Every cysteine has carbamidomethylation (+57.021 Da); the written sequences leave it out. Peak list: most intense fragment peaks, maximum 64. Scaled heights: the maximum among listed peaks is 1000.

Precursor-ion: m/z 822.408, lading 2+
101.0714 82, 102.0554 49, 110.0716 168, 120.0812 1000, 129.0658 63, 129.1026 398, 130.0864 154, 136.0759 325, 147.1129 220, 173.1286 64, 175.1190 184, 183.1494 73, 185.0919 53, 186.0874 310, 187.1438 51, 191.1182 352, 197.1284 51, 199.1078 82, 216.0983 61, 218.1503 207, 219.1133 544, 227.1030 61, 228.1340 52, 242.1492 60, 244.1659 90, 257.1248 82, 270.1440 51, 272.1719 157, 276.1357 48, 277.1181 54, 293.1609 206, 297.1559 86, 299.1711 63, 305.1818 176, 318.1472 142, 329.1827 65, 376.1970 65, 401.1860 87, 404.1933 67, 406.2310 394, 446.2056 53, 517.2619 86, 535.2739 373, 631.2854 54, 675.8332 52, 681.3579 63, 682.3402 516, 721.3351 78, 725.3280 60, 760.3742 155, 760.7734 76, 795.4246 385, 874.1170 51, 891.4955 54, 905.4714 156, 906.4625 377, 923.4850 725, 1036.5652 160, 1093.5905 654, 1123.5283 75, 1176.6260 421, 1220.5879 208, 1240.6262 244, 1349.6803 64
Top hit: FAGQM(+15.99)GIQLFETSAK, 99%
PTMs: oxidation on M5
Chemical formula: C73H114N18O23S
Matched intensity: 77%
Bonds covered: 13 of 14
Organism: Homo sapiens
Order taken from the database: F1-A2
Ions assigned: 147.11 y1; 218.15 y2; 305.18 y3; 406.23 y4; 535.27 y5; 682.34 y6; 795.42 y7; 923.49 y8; 1036.57 y9; 1093.59 y10; 1240.63 y11; 219.11 b2; 276.14 b3; 404.19 b4; 721.34 b7; 129.10 y1-18; 130.09 y1-17; 517.26 y5-18; 905.47 y8-18; 906.46 y8-17; 1176.63 y11-64; 1220.59 b11-18; 191.12 a2; 376.20 a4; 129.07 internal AG; 186.09 internal GQ; 242.15 internal IQ; 257.12 internal AGQ; 277.12 internal FE; 299.17 internal GIQ; 318.15 internal M(+15.99)GI; 446.21 internal QM(+15.99)GI; 101.07 Q immonium; 102.06 E immonium; 120.08 F immonium

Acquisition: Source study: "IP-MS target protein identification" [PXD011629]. Proteolysis: trypsin. These are HCD spectra.